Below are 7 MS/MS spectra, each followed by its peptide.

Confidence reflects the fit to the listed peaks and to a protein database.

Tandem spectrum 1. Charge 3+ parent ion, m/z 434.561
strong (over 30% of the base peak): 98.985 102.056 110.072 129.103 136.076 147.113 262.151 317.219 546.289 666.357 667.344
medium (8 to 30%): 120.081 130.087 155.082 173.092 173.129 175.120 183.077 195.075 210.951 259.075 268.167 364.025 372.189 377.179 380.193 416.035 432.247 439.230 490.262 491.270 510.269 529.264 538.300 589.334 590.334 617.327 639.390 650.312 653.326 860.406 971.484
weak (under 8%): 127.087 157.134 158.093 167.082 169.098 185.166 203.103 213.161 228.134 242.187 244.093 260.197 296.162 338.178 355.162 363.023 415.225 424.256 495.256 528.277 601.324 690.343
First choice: EAIKNEANN[+0.9840]GLK
Confidence: 99%
Explained peaks: {"147.113": "y1", "260.197": "y2", "317.219": "y3", "432.247": "y4", "546.289": "y5", "617.327": "y6", "860.406": "y8", "129.103": "y1-H2O", "130.087": "y1-NH3", "242.187": "y2-H2O", "529.264": "y5-NH3", "971.484": "y9-NH3", "183.077": "b2-H2O", "296.162": "b3-H2O", "424.256": "b4-H2O", "538.300": "b5-H2O", "667.344": "b6-H2O", "102.056": "a1", "173.092": "a2", "372.189": "internal KNE"}

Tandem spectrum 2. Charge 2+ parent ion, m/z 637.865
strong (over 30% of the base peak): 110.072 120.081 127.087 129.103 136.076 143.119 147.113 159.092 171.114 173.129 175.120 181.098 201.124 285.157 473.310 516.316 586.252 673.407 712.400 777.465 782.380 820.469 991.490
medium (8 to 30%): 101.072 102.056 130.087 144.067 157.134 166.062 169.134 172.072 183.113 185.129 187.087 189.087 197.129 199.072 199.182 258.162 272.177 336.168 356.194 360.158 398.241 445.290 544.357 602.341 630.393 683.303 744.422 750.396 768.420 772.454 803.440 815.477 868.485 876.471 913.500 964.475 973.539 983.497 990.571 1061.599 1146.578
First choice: AVNGLFEVVK[+43.0058]R
Confidence: 90%
Explained peaks: {"175.120": "y1", "445.290": "y3", "544.357": "y4", "673.407": "y5", "820.469": "y6", "990.571": "y8", "171.114": "b2", "285.157": "b3", "602.341": "b6", "803.440": "y6-NH3", "973.539": "y8-NH3", "143.119": "a2", "102.056": "immonium E", "120.081": "immonium F"}

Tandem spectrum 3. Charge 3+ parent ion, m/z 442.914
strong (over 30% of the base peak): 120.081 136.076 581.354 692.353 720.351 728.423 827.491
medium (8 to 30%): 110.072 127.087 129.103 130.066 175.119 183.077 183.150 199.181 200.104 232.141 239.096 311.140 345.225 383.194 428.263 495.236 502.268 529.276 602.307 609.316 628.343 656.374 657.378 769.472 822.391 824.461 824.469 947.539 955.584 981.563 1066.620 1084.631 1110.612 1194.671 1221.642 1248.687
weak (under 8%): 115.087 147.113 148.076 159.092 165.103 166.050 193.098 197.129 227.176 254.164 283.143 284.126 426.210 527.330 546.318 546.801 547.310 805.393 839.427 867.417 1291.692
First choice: AQEK[+43.0058]VFHVLGR
Confidence: 85%
Alternative assignments: anything else - 15%
Protein: tRNA-2-methylthio-N(6)-dimethylallyladenosine synthase (miaB, A0A2J0NT78); Taxon: Enterobacter cloacae
Explained peaks: {"175.119": "y1", "232.141": "y2", "345.225": "y3", "581.354": "y5", "728.423": "y6", "827.491": "y7", "200.104": "b2", "981.563": "y8-NH3", "1110.612": "y9-NH3", "183.077": "b2-NH3", "311.140": "b3-H2O", "110.072": "immonium H", "120.081": "immonium F"}

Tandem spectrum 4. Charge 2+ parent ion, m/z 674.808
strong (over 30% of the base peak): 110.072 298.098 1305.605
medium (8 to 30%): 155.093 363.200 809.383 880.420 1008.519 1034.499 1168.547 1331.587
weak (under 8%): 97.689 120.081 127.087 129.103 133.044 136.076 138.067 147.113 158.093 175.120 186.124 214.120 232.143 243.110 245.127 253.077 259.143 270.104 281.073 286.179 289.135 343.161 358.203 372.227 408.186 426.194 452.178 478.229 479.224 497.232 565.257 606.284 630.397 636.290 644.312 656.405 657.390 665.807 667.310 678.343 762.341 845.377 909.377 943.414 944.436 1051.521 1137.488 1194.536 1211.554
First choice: HC[+57.0215]K[+43.0058]AMLSDTSR
Confidence: 85%
Alternative assignments: anything else - 15%
Explained peaks: {"175.120": "y1", "363.200": "y3", "478.229": "y4", "565.257": "y5", "678.343": "y6", "809.383": "y7", "880.420": "y8", "1051.521": "y9", "1211.554": "y10", "606.284": "y10^2+", "298.098": "b2", "158.093": "y1-NH3", "245.127": "y2-NH3", "1034.499": "y9-NH3", "1194.536": "y10-NH3", "270.104": "a2", "665.807": "precursor-H2O^2+", "110.072": "immonium H", "133.044": "immonium C(cam)"}

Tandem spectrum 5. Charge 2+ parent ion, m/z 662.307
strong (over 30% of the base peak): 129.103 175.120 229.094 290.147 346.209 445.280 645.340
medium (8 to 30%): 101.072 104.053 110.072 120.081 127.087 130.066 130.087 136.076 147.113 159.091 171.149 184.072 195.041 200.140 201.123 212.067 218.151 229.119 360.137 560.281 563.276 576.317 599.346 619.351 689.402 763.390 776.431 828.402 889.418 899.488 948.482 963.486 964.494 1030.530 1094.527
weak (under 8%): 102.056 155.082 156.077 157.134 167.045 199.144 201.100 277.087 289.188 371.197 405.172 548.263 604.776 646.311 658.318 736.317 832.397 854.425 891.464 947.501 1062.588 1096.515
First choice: NNM[+15.9949]GN[+0.9840]SLMVGAAK
Confidence: 99%
Explained peaks: {"147.113": "y1", "218.151": "y2", "289.188": "y3", "346.209": "y4", "445.280": "y5", "576.317": "y6", "689.402": "y7", "776.431": "y8", "891.464": "y9", "948.482": "y10", "548.263": "y11^2+", "229.094": "b2", "129.103": "y1-H2O", "130.087": "y1-NH3", "200.140": "y2-H2O", "201.123": "y2-NH3", "212.067": "b2-NH3", "201.100": "a2", "104.053": "immonium M"}

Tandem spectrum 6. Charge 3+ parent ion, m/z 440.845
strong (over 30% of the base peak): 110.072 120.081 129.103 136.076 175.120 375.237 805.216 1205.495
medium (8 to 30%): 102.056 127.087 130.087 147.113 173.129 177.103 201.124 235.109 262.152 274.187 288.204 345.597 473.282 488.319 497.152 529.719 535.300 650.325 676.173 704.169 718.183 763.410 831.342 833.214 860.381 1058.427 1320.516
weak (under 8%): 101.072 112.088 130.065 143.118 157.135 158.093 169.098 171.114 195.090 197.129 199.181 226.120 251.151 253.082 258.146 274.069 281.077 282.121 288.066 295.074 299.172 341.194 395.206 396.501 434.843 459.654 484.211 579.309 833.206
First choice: DFNC[+57.0215]EEIISR, carrying a calcium ion in place of two protons (+37.947 Da) at an undetermined site
Confidence: 90%
Explained peaks: {"175.120": "y1", "262.152": "y2", "375.237": "y3", "488.319": "y4", "1058.427": "y8", "529.719": "y8^2+", "1205.495": "y9", "704.169": "b5", "833.206": "b6", "158.093": "y1-NH3", "235.109": "a2", "676.173": "a5", "805.216": "a6", "434.843": "precursor-H2O^3+", "1320.516": "precursor", "102.056": "immonium E", "112.088": "immonium R-NH3", "120.081": "immonium F"}

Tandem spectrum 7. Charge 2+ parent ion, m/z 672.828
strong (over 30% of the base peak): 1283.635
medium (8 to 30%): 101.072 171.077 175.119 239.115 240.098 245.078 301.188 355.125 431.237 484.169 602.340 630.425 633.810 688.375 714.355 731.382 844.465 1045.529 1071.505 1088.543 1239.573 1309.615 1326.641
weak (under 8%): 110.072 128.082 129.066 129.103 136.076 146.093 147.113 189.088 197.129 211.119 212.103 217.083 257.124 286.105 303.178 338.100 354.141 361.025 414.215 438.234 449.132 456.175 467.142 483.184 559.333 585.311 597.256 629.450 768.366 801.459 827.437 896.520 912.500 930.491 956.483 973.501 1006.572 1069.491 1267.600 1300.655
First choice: QQDEIEK[+43.0058]QQR
Confidence: 90%
Explained peaks: {"175.119": "y1", "303.178": "y2", "431.237": "y3", "602.340": "y4", "731.382": "y5", "844.465": "y6", "973.501": "y7", "1088.543": "y8", "257.124": "b2", "414.215": "y3-NH3", "585.311": "y4-NH3", "714.355": "y5-NH3", "827.437": "y6-NH3", "956.483": "y7-NH3", "1071.505": "y8-NH3", "239.115": "b2-H2O", "240.098": "b2-NH3", "354.141": "b3-H2O", "355.125": "b3-NH3", "483.184": "b4-H2O", "484.169": "b4-NH3", "597.256": "b5-NH3", "101.072": "a1"}

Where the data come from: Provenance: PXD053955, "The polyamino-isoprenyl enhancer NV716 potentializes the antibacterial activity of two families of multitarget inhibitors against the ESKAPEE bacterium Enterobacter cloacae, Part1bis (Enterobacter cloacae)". Sampled organism(s): Enterobacter cloacae. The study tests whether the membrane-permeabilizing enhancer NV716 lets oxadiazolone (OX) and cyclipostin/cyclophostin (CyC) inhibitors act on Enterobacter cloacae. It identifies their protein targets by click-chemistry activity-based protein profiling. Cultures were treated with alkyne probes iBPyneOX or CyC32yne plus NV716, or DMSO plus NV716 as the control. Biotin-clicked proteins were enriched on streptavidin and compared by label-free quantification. Enzymatic digestion was performed using trypsin. Measured on Q Exactive Plus. Fragment peaks have been charge-reduced to 1+ wherever their charge could be determined.